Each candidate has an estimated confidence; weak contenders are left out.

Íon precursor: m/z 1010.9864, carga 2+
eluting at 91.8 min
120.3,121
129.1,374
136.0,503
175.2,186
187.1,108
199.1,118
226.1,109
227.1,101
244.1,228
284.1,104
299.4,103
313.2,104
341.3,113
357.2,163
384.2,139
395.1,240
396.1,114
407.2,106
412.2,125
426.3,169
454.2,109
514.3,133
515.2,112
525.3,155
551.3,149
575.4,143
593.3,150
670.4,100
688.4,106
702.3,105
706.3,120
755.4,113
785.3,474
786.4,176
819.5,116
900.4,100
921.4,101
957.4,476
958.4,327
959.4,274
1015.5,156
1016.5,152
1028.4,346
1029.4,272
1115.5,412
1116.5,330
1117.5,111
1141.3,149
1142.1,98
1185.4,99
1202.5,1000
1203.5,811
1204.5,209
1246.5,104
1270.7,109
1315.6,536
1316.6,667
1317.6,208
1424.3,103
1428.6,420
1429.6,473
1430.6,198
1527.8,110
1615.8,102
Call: GADYSVLLSSAGDSFTQFR
Confidence: 99%
PTMs: none
Calculated monoisotopic mass: 2019.9538 Da
Intensity explained: 57%
Cleavages seen: 14 of 18
Taxon: Xenopus laevis
Neutral mass: 2019.958 Da
Order taken from the database: G1-A2, S14-F15, T16-F18
Identified fragments:
175.2  y1
551.3  y4
785.3  y6
900.4  y7
957.4  y8
1028.4  y9
1115.5  y10
1202.5  y11
1315.6  y12
1428.6  y13
1527.8  y14
129.1  b2
244.1  b3
407.2  b4
593.3  b6
706.3  b7
819.5  b8
226.1  b3-H2O
688.4  b7-H2O
136.0  imm(Y)
786.4  y6 M+1
958.4  y8 M+1
1029.4  y9 M+1
1116.5  y10 M+1
1203.5  y11 M+1

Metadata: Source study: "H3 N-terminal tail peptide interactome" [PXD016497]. Organism: Xenopus laevis. Experimental condition: material: egg extract; extract: biotinylated H3.3 N-terminal tail peptide pull-down, streptavidin beads. Protein digestion was performed with trypsin. Recorded with HCD fragmentation (instrument: Orbitrap Fusion). MS2 resolution: low (0.5 m/z tolerance).